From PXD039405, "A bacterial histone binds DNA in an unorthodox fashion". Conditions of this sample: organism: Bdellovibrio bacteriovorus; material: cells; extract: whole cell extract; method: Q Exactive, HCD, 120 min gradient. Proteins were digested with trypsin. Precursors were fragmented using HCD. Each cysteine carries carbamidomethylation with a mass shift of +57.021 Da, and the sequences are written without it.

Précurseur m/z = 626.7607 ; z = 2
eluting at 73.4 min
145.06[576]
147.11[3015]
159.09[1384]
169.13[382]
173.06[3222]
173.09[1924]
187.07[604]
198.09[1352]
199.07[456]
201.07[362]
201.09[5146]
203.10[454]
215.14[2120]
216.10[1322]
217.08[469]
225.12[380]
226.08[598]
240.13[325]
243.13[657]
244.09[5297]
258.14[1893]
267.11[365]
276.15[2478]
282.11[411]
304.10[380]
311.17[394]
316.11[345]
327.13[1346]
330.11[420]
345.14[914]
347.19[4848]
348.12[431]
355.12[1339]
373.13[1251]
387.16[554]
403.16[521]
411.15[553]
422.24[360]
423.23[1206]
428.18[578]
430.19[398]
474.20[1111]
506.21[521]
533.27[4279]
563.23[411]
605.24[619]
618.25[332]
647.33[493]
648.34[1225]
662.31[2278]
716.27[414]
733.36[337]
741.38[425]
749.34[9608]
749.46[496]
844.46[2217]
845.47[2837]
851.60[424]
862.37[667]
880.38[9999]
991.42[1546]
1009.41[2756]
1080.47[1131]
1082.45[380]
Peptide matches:
1. GDAEMSEWAEK [near certain, 99%]
Error: -0.7 ppm; Explained intensity: 73%; Protein: FecR protein domain-containing protein (B9G79_07185, A0A1Z3N7B9); Taxon: Bdellovibrio bacteriovorus; Residues whose order the peaks leave open: G1-D2
Explained peaks:
145.06,a2
147.11,y1
159.09,immonium W
173.06,b2
173.09,internal-AE-CO
187.07,internal-DA
199.07,internal-SE-H2O
201.09,internal-AE
216.10,a3
217.08,internal-SE
226.08,b3-H2O
244.09,b3
258.14,y2-H2O
276.15,y2
316.11,internal-DAE
330.11,internal-EMS-H2O
345.14,a4
347.19,y3
348.12,internal-EMS
355.12,b4-H2O
373.13,b4
387.16,internal-EWA
403.16,internal-SEW
474.20,internal-SEWA
533.27,y4
618.25,precursor-NH3²⁺
662.31,y5
749.34,y6
862.37,y7-H2O
880.38,y7
991.42,y8-H2O
1080.47,y9